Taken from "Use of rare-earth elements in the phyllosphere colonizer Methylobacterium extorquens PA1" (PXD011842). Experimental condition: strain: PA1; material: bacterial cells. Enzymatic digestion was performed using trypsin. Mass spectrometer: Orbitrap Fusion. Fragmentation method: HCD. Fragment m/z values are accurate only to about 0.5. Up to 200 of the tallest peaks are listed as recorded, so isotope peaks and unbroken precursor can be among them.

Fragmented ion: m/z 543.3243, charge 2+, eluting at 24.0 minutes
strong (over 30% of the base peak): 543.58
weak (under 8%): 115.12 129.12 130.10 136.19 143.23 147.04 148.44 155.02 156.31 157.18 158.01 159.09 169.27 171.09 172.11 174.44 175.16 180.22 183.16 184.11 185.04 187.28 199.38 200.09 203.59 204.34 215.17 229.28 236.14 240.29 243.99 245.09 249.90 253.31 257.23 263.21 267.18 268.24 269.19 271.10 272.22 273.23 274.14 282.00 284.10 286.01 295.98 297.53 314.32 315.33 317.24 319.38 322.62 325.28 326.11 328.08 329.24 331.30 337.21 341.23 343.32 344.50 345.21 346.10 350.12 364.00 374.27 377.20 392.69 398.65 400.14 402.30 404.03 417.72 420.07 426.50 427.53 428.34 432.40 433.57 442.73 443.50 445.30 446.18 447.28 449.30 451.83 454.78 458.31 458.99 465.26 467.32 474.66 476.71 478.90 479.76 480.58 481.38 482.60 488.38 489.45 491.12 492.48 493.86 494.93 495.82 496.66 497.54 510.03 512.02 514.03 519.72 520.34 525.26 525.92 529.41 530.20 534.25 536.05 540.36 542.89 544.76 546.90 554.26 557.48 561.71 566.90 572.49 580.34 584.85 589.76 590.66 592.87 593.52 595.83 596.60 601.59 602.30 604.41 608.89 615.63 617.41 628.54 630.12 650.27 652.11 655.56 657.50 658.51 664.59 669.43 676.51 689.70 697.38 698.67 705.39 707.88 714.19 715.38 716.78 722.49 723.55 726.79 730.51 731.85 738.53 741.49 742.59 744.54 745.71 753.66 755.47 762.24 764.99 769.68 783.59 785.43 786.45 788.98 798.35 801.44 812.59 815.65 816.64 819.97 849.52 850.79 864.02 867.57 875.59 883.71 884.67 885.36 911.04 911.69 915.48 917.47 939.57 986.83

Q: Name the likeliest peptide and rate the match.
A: {"ALRSEAIAVR": "99%"}

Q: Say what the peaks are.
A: 157.18 [a2], 175.16 [y1], 341.23 [b3], 428.34 [b4], 458.31 [y4], 529.41 [y5], 534.25 [precursor-18(2+)], 540.36 [b5-17], 557.48 [b5], 658.51 [y6], 741.49 [b7], 742.59 [b7 iso1], 812.59 [b8], 911.69 [b9]

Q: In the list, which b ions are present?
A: b3, b4, b5, b7, b8 and b9.

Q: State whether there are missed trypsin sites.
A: 1; cleavage was missed after R3.

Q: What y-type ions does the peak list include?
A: y1, y4, y5 and y6.